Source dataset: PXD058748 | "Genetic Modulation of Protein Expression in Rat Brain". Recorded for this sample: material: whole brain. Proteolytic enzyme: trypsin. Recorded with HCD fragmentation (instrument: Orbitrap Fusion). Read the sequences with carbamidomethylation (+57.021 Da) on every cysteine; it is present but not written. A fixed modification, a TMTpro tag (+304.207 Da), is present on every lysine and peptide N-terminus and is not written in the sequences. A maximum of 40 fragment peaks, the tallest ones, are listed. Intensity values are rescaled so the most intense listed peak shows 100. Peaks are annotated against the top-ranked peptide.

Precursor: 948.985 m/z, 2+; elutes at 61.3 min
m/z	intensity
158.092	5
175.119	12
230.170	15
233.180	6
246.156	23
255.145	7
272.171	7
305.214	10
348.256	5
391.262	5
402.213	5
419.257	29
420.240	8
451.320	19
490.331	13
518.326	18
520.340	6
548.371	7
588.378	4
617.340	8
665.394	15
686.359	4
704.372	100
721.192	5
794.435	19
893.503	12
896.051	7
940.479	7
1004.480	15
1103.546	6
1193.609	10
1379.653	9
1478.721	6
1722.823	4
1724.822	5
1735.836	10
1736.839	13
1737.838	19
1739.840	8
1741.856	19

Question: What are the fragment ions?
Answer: {"175.119": "y1", "272.171": "y2", "617.340": "y5", "704.372": "y6", "1004.480": "y10", "1103.546": "y11", "1379.653": "y13", "419.257": "b1", "518.326": "b2", "665.394": "b3", "794.435": "b4", "893.503": "b5", "1193.609": "b9", "158.092": "y1-NH3", "255.145": "y2-NH3", "402.213": "y3-NH3", "686.359": "y6-H2O", "391.262": "a1", "490.331": "a2", "940.479": "parent-NH3++", "305.214": "intact tag"}

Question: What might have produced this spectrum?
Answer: NVFEVGAGDSPTFPR
Match probability: 90%

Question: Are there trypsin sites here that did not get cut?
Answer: Zero.

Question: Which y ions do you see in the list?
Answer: y1, y2, y5, y6, y10, y11 and y13.